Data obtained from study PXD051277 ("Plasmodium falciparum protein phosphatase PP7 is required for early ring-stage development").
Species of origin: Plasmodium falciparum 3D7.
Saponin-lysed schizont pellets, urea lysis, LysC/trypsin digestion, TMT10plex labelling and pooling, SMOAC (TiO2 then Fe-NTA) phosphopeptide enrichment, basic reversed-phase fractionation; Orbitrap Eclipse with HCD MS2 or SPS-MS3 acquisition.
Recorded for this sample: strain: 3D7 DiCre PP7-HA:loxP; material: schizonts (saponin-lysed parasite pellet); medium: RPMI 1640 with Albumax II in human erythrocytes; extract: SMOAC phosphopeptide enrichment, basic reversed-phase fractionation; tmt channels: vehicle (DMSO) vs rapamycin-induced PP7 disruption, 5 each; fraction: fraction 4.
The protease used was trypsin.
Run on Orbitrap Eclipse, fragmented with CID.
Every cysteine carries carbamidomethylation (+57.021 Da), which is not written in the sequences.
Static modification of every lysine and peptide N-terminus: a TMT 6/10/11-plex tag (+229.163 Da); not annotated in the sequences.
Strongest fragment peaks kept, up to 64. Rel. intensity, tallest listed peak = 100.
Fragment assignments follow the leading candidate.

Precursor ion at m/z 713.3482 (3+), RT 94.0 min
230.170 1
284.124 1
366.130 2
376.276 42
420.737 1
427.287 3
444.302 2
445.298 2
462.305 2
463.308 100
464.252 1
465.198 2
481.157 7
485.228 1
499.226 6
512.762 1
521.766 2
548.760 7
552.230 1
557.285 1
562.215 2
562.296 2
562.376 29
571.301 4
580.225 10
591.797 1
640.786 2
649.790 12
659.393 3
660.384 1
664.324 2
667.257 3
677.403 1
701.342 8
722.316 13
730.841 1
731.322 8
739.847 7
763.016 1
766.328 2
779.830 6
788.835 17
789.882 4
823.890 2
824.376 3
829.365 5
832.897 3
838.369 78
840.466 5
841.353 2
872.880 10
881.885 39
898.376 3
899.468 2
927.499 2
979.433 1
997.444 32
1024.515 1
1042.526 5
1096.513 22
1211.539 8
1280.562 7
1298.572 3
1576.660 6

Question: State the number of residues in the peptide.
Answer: Peptide length = 15 residues.

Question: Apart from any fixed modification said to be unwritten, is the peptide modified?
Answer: The answer is yes: phosphorylation on S3.

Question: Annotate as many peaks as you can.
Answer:
376.276 → y1
463.308 → y2
562.376 → y3
677.403 → y4
840.466 → y5
420.737 → y5++
927.499 → y6
464.252 → y6++
1042.526 → y7
521.766 → y7++
571.301 → y8++
444.302 → b2
841.353 → b5
898.376 → b6
997.444 → b7
1096.513 → b8
1211.539 → b9
1298.572 → b10
1576.660 → b12
445.298 → y2-H2O
659.393 → y4-H2O
1024.515 → y7-H2O
512.762 → y7-H2O++
562.296 → y8-H2O++
899.468 → b7-H3PO4
979.433 → b7-H2O
1280.562 → b10-H2O
366.130 → internal DSY
465.198 → internal VDSY
481.157 → internal DSYD
230.170 → whole tag

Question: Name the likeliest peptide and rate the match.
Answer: TIS(+79.97)DDGVVDSYDVSK
Assignment confidence: fairly confident
Close rivals: T(+79.97)ISDDGVVDSYDVSK, doubtful

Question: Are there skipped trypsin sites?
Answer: No site was missed.

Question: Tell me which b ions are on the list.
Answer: b2, b5, b6, b7, b8, b9, b10 and b12.

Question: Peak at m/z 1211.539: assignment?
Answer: The ion b9 gives the peak at m/z 1211.539; it corresponds to the first 9 residues (TISDDGVVD), charge 1+.

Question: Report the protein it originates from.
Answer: Mannose-6-phosphate isomerase, putative (PF3D7_0801800, Q8IAL6), residues 606 to 620.